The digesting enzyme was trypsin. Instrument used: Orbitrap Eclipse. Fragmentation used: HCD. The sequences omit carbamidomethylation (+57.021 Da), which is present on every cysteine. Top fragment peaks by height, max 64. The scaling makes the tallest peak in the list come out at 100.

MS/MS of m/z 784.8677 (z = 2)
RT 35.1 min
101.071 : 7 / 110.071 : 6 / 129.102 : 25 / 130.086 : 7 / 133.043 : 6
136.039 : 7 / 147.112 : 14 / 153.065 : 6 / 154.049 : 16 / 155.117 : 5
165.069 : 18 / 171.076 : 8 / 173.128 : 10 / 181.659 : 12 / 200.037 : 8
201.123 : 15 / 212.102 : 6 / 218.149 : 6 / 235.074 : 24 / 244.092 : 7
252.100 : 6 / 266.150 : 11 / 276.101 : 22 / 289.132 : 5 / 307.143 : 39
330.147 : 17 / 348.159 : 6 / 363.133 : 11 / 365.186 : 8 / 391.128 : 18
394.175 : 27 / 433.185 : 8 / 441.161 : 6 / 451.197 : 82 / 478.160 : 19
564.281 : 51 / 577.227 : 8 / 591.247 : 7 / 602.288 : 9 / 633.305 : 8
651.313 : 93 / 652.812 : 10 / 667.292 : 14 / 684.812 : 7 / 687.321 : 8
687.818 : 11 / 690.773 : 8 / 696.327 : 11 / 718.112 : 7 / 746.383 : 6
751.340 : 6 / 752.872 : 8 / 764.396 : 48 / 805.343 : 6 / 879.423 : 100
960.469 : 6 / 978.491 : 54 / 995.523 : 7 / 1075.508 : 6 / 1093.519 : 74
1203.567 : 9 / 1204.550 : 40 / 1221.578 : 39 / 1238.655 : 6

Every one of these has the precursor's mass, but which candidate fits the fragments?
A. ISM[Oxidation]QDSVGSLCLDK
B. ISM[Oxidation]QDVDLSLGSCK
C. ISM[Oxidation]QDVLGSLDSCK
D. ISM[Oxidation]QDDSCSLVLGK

The answer is B.

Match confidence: high
Fragment annotation:
101.071 → imm Q
129.102 → y1-18
130.086 → y1-17
133.043 → imm C(cam)
147.112 → y1
173.128 → a2
201.123 → b2
235.074 → int SM[Oxidation]
244.092 → int QD
276.101 → int M[Oxidation]Q
289.132 → y2-18
307.143 → y2
330.147 → b3-18
348.159 → b3
363.133 → int SM[Oxidation]Q
391.128 → int M[Oxidation]QD
394.175 → y3
433.185 → y4-18
451.197 → y4
478.160 → int SM[Oxidation]QD
564.281 → y5
591.247 → b5
602.288 → y11-18(2+)
633.305 → y6-18
651.313 → y6
652.812 → y12-64(2+)
684.812 → y12(2+)
746.383 → y7-18
752.872 → p-64(2+)
764.396 → y7
805.343 → b7
879.423 → y8
978.491 → y9
1075.508 → y10-18
1093.519 → y10
1203.567 → y11-18
1204.550 → y11-17
1221.578 → y11